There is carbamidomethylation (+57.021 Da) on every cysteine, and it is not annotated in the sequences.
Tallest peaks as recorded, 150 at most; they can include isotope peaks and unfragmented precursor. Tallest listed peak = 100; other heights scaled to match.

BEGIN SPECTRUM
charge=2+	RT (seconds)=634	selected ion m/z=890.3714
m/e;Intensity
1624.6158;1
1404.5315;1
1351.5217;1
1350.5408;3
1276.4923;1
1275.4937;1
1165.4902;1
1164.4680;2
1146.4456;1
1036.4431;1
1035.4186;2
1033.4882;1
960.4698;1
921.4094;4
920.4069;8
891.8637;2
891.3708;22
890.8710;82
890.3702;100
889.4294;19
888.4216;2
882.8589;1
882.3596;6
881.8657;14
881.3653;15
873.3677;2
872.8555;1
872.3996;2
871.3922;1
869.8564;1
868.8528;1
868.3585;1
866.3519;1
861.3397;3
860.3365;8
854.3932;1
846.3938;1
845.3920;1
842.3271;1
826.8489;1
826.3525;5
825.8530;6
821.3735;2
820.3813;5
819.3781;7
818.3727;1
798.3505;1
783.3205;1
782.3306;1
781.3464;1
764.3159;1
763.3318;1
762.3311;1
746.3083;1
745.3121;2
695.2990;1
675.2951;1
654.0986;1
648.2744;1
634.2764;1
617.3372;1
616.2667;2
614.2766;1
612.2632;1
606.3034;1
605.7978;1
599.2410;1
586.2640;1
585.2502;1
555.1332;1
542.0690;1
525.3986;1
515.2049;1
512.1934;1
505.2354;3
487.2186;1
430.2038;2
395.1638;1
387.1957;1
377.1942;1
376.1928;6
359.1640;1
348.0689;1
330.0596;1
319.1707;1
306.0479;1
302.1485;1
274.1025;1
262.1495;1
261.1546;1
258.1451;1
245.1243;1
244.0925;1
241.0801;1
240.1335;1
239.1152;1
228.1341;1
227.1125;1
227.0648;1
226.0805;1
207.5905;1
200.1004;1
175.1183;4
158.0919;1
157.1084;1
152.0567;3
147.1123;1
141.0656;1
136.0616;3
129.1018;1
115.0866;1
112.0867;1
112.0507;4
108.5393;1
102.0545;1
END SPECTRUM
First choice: EGSRGEEDTGQEEGGSR 99%
Modified residues: none | Calculated mass: 1778.7303 Da | Precursor mass error: -1.2 ppm | Share of listed intensity explained: 80% | Bond coverage: 14 of 16 | From protein: E3 ubiquitin-protein ligase HUWE1 (HUWE1, Q7Z6Z7) | Neutral mass: 1778.728 Da
Matched peaks: 890.3702 p²⁺, 890.8710 p²⁺ iso1, 891.3708 p²⁺ iso2, 881.3653 p-H2O²⁺, 881.8657 p-H2O²⁺ iso1, 920.4069 y9, 860.3365 b8, 882.3596 p-H2O²⁺ iso2, 825.8530 y16²⁺, 376.1928 y4, 826.3525 y16²⁺ iso1, 921.4094 y9 iso1, 175.1183 y1, 505.2354 y5, 861.3397 b8 iso1, 1350.5408 y13, 745.3121 b7, 430.2038 b4, 1035.4186 y10, 616.2667 b6, 1164.4680 y11, 826.8489 y16²⁺ iso2, 1404.5315 b13, 158.0919 y1-NH3, 1275.4937 b12, 634.2764 y6, 842.3271 b8-H2O, 359.1640 y4-NH3, 112.0867 imm R-NH3, 762.3311 y7, 1276.4923 b12 iso1, 882.8589 p-H2O²⁺ iso3, 1146.4456 b11, 244.0925 int. EGG, 319.1707 y3, 226.0805 int. EGG-H2O, 262.1495 y2, 487.2186 b5, 157.1084 y1-H2O, 377.1942 y4 iso1, 245.1243 y2-NH3, 274.1025 b3, 599.2410 b6-NH3, 102.0545 a1, 302.1485 y3-NH3

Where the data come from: Taxon: Homo sapiens. Recorded for this sample: run type: fraction series; strain: HCCLM3; material: cells; health: hepatocellular carcinoma; method: Q Exactive, data-dependent LC-MS/MS. Ion dissociation was performed by HCD.